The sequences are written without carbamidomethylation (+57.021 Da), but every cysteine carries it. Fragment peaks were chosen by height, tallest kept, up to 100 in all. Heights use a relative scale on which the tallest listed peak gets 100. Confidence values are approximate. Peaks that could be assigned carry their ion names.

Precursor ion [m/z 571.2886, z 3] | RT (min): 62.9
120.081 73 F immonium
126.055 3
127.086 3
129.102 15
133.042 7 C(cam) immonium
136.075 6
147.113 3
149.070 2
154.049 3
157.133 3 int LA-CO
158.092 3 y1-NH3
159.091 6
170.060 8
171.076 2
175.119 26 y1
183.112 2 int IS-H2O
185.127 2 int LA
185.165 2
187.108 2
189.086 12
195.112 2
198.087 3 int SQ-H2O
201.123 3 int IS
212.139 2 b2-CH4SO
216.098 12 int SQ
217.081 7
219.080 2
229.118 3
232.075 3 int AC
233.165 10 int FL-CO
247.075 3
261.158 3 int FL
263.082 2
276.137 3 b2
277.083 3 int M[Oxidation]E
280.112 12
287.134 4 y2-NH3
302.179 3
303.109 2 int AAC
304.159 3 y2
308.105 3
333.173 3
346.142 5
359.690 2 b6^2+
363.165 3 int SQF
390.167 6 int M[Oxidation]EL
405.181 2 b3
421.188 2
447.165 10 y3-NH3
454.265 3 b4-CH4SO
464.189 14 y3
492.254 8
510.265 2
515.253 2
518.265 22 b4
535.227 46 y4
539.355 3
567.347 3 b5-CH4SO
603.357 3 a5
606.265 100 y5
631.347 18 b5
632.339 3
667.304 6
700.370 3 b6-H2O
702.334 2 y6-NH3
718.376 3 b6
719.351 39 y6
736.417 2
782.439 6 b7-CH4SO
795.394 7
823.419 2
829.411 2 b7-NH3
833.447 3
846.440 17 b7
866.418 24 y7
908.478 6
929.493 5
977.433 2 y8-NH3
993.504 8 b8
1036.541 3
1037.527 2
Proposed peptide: KM[Oxidation]ELISQFLAACER
Match confidence: high, 99%
Also possible: n/a
Modified residues: oxidation on M2 | Calculated mass: 1710.8433 Da | Precursor error: +0.4 ppm | Intensity explained: 75% | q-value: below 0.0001 | Taxon: Dreissena polymorpha | Measured neutral mass: 1710.844 Da | Order not shown by the fragments: K1-M2
Likely interfering peptide: SEIDMVQIKSEFER, charge 3, m/z 570.95; its peaks: 217.081 -> b2, 667.304 -> y5, 795.394 -> y6, 908.478 -> y7, 1036.541 -> y8

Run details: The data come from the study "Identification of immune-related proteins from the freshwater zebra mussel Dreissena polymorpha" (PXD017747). The biological source of the sample is Dreissena polymorpha. The protein sample was treated with trypsin for digestion. The peptides were measured on Q Exactive HF.